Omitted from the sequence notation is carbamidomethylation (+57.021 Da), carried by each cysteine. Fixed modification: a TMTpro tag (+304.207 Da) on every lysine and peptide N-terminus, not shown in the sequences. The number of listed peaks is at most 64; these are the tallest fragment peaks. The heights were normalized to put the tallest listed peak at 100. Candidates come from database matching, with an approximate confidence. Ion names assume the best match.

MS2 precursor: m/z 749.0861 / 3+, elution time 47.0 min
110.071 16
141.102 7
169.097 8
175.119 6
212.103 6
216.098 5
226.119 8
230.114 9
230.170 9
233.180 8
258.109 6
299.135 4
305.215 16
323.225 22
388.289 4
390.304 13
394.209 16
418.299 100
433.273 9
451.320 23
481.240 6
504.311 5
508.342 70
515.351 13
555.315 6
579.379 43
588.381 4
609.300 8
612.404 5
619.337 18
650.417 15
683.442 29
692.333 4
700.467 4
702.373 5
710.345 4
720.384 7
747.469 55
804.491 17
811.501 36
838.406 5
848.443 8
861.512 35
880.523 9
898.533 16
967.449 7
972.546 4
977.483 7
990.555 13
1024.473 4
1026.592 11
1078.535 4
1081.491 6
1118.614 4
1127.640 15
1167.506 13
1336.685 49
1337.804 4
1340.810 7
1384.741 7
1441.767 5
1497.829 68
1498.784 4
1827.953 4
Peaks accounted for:
m/z 451.320: y1+
m/z 508.342: y2+
m/z 579.379: y3+
m/z 650.417: y4+
m/z 747.469: y5+
m/z 804.491: y6+
m/z 861.512: y7+
m/z 990.555: y8+
m/z 1118.614: y9+
m/z 1827.953: y16+
m/z 418.299: b1+
m/z 515.351: b2+
m/z 612.404: b3+
m/z 683.442: b4+
m/z 811.501: b5+
m/z 898.533: b6+
m/z 1026.592: b7+
m/z 1127.640: b8+
m/z 1384.741: b10+
m/z 1441.767: b11+
m/z 1498.784: b12+
m/z 972.546: y8-H2O+
m/z 880.523: b6-H2O+
m/z 390.304: a1+
m/z 141.102: int. PA-CO
m/z 169.097: int. PA
m/z 212.103: int. GGP
m/z 216.098: int. QS
m/z 226.119: int. GPA
m/z 230.114: int. QT
m/z 258.109: int. QE
m/z 394.209: int. PPAQ
m/z 481.240: int. PPAQS
m/z 609.300: int. PPAQSQ
m/z 305.215: intact tag
Possible peptides:
* LPPAQSQTQEGGPAAGK: 0.99
Matched intensity: 67%
Bond coverage: 16 of 16
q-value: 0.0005
Protein match: Microtubule-associated protein 6 (Map6, Q63560)
Organism: Rattus norvegicus
Observed mass: 2244.236 Da

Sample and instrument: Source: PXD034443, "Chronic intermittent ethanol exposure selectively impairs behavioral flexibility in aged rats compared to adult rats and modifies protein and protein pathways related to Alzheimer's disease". Organism of origin: Rattus norvegicus. Experimental condition: material: hippocampus; time: aged (70 weeks old at start); tmt mix: ethanol gavage and water gavage rats; fraction: 4. The proteins underwent trypsin digestion. Run on Q Exactive HF.